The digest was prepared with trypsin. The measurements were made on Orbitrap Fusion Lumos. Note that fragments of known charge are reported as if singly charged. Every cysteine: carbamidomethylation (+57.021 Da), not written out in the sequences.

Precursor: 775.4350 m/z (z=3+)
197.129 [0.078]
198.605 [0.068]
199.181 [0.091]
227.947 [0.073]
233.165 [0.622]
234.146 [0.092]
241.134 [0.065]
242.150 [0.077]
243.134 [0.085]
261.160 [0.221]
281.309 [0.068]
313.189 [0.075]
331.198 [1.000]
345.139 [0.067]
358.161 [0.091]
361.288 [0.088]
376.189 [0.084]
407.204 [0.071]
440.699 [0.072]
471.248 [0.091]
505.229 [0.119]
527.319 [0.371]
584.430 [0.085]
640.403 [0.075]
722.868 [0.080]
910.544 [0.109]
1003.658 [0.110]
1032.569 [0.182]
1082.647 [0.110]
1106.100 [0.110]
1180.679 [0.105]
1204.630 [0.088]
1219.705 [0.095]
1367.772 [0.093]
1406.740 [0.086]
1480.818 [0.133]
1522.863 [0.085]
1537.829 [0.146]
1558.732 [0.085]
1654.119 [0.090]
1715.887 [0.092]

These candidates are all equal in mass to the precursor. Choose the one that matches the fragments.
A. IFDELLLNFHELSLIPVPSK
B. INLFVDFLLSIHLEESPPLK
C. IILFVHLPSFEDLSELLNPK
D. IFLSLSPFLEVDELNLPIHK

Answer: A

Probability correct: 0.99
Interpreted peaks: int PV = 197.129, a2 = 233.165, y2 = 234.146, int EL = 243.134, b2 = 261.160, y3-H2O = 313.189, y3 = 331.198, int DEL = 358.161, b3 = 376.189, int DELL = 471.248, b4 = 505.229, y5 = 527.319, y6 = 640.403, y16 2+ = 910.544, y18 2+ = 1032.569, y10 = 1082.647, y19 2+ = 1106.100, y11 = 1219.705, y13 = 1480.818